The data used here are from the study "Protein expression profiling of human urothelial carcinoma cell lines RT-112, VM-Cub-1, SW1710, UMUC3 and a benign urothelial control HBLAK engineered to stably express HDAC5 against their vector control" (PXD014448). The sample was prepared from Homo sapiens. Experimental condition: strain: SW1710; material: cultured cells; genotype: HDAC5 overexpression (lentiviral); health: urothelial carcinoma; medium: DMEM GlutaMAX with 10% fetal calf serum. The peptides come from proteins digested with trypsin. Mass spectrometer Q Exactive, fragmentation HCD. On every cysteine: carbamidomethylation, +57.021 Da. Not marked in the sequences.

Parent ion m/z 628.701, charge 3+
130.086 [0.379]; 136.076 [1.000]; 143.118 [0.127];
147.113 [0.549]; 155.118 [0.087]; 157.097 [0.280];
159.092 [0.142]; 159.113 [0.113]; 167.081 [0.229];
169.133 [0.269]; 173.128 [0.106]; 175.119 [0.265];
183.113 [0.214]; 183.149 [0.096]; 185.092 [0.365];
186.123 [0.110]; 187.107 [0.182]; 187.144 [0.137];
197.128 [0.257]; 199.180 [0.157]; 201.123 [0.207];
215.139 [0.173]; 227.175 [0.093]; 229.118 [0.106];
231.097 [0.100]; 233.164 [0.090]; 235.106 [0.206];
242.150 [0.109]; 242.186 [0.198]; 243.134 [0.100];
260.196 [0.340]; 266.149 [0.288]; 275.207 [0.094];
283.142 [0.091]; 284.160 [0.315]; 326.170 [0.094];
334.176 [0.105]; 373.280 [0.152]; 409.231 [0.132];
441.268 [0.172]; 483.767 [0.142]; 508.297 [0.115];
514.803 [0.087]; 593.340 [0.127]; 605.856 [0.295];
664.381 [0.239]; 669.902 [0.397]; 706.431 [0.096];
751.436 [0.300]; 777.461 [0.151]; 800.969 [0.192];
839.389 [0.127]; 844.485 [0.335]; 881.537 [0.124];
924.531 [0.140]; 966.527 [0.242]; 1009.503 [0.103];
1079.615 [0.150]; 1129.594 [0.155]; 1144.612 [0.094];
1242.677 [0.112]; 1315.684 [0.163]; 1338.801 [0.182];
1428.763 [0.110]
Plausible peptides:
  VPSVYPLDRLEIELLK, probable, 90%
Modifications: none; Molecular formula: C88H146N20O25; Share of listed intensity explained: 60%; Bond coverage: 7 of 15; Protein match: Vascular cell adhesion protein 1 (VCAM1, P19320); Protein's organism: Homo sapiens
Fragment annotation:
y1+ 147.113
y2+ 260.196
y3+ 373.280
y3++ 187.144
y11+ 1338.801
y11++ 669.902
y12++ 751.436
y13++ 800.969
y14++ 844.485
b2+ 197.128
b3+ 284.160
y1-NH3+ 130.086
y2-H2O+ 242.186
b3-H2O+ 266.149
a2+ 169.133
internal PS-CO 157.097
internal SV-CO 159.113
internal PS-H2O 167.081
internal PS 185.092
internal SV 187.107
internal LL-CO 199.180
internal LD-CO 201.123
internal LE-CO 215.139
internal LL 227.175
internal LD 229.118
internal LE 243.134
internal PLD 326.170
imm(Y) 136.076
Further peaks fit a co-eluting peptide: LGYFLALTGFR, 2+, precursor 629.36. Ions: y1+ 175.119, b3+ 334.176, y5+ 593.340, y6+ 664.381, y7+ 777.461, y8+ 924.531, y10+ 1144.612